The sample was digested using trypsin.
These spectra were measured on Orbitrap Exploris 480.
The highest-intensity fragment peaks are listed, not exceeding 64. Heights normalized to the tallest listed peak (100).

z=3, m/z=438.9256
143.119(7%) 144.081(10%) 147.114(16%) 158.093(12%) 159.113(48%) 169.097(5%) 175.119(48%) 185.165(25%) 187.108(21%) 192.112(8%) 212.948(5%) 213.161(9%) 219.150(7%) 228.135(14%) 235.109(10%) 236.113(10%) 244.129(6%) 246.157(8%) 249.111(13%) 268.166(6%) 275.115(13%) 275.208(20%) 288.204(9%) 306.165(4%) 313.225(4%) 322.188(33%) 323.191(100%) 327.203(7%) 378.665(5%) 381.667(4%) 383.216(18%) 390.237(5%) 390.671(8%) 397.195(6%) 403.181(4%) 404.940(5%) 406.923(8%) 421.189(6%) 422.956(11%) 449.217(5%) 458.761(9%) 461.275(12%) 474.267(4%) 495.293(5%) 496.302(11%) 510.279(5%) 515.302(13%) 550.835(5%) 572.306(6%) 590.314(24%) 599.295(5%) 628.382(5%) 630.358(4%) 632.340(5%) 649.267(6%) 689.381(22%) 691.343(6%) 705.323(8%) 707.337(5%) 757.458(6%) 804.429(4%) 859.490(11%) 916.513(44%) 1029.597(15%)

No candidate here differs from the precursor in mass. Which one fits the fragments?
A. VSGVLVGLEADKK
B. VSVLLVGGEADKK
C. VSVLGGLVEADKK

Option C. Matched b and y fragment ions: 8 for A, 10 for B and 12 for C.

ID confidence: secure, 99%
Peak labels: 159.113 -> a2 | 916.513 -> y9 | 590.314 -> y5 | 689.381 -> y6 | 187.108 -> b2 | 275.208 -> y2 | 147.114 -> y1 | 1029.597 -> y10 | 228.135 -> internal-LGG | 515.302 -> y10 2+ | 461.275 -> y4 | 859.490 -> y8 | 458.761 -> y9 2+ | 327.203 -> internal-VLGG | 268.166 -> b3-H2O | 572.306 -> y5-H2O | 169.097 -> b2-H2O | 390.237 -> y3 | 495.293 -> b6-H2O